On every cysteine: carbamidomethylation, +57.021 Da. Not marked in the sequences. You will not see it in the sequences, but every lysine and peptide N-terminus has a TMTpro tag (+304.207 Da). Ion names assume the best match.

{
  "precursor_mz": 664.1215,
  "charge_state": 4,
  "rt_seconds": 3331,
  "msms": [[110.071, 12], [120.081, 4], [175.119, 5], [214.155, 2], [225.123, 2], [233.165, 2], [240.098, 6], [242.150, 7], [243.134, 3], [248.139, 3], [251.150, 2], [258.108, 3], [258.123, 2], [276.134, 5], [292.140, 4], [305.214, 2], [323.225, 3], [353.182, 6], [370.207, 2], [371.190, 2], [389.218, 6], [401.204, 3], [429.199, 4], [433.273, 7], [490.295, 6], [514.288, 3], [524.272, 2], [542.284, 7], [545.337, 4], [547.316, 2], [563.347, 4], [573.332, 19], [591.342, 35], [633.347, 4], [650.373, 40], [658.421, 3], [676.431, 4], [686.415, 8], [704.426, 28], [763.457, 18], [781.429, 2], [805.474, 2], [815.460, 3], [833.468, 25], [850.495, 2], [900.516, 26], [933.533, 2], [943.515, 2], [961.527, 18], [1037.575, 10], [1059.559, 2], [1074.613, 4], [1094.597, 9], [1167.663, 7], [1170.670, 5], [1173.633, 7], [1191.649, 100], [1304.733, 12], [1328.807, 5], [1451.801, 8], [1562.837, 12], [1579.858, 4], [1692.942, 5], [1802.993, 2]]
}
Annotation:
175.119 y1 +R
650.373 y5
763.457 y6 +L
900.516 y7 +H
1037.575 y8 +H
1094.597 y9 +G
1191.649 y10 +P
1304.733 y11 +I
1451.801 y12 +F
1579.858 y13 +Q
1692.942 y14 +L
433.273 b1 +Q
490.295 b2 +G
591.342 b3 +T
704.426 b4 +L
833.468 b5 +E
961.527 b6 +Q
1074.613 b7 +L
633.347 y5-NH3
1562.837 y13-NH3
573.332 b3-H2O
686.415 b4-H2O
815.460 b5-H2O
943.515 b6-H2O
563.347 a3
676.431 a4
805.474 a5
933.533 a6
214.155 internal-QL-CO
225.123 internal-LE-H2O
240.098 internal-EQ-H2O
242.150 internal-QL
243.134 internal-LE
248.139 internal-QF-CO
251.150 internal-HL
258.108 internal-EQ
276.134 internal-QF
292.140 internal-PGH
353.182 internal-LEQ-H2O
370.207 internal-QLQ
371.190 internal-LEQ
389.218 internal-LQF
401.204 internal-GTLE
429.199 internal-PGHH
542.284 internal-PGHHL
110.071 immonium H
120.081 immonium F
305.214 intact tag
Leading candidate: QGTLEQLQFIPGHHLPQHLR
Confidence in the match: 99%
Chemical formula: C114[13C]7H190N34[15N]2O31
Precursor error: -0.2 ppm
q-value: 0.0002
Source protein: Shisa family member 7 (Shisa7, D3ZPJ0)
Protein positions: 530-549
Species: Rattus norvegicus
Neutral mass: 2652.457 Da
Order not fixed by the main ion series: P16-L19

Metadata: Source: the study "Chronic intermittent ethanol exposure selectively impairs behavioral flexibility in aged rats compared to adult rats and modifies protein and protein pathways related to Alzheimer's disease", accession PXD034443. Species of origin: Rattus norvegicus. The sample: material: hippocampus; time: aged (70 weeks old at start); tmt mix: ethanol gavage and water gavage rats; fraction: 8. The sample was digested using trypsin. Data were collected on Q Exactive HF.